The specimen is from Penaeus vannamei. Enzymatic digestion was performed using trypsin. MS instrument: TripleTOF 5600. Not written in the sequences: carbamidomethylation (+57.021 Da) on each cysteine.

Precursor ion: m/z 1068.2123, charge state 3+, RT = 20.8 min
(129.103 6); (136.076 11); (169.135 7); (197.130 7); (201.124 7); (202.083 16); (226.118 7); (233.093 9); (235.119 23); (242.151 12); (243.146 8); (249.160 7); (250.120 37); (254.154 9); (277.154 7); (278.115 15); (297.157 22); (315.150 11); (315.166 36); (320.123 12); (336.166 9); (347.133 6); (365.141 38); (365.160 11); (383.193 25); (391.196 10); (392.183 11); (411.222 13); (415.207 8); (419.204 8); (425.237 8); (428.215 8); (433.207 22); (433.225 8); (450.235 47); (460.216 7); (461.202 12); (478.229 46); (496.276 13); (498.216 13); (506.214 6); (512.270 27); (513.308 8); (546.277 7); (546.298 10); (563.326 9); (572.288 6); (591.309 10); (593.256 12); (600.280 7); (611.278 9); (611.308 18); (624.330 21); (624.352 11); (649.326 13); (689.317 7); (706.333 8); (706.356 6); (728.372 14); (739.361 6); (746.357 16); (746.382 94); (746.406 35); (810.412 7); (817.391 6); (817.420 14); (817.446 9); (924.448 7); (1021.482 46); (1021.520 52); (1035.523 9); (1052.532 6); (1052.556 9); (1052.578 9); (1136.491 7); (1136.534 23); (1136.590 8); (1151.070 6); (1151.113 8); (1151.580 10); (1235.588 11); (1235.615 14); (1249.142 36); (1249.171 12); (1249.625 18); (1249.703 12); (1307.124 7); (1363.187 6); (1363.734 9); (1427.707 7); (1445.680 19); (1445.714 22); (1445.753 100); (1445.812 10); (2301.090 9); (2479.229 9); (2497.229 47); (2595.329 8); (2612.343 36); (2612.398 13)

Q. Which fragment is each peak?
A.
y1-H2O	129.103
imm(Y)	136.076
internal PV-CO	169.135
internal PV	197.130
b2	201.124
internal SN	202.083
internal PH	235.119
internal LQ	242.151
internal NK	243.146
internal YL-CO	249.160
internal NY-CO	250.120
internal YL	277.154
internal NY	278.115
b3-H2O	297.157
b3	315.166
internal DGF	320.123
internal PHT	336.166
internal PVGE	383.193
internal NYL	391.196
internal YLD	392.183
y3	411.222
internal LDPV	425.237
internal GELQ	428.215
a4	450.235
b4-H2O	460.216
b4-NH3	461.202
b4	478.229
internal PVGEL	496.276
y4	512.270
b5	591.309
internal PHTTY	600.280
internal PVGELQ	624.330
y5	649.326
b6-NH3	689.317
b6	706.333
y6-H2O	728.372
y6	746.382
y7	817.420
y9	1021.520
y10	1136.534
y20^2	1151.070
y20^2 isotope	1151.580
y11	1235.615
y22^2	1249.142
y24^2	1363.187
y13-H2O	1427.707
y13	1445.753
y22-H2O	2479.229
y23-NH3	2595.329
y23	2612.343

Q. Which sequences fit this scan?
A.
1. LSNYLDPVGELQWNKPIVDGFAPHTTYK	high

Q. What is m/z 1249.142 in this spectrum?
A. m/z 1249.142 is labelled y22^2, which refers to the last 22 residues (PVGELQWNKPIVDGFAPHTTYK), charge 2+.

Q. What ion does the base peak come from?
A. m/z 1445.753, ion y13, the last 13 residues (PIVDGFAPHTTYK), charge 1+.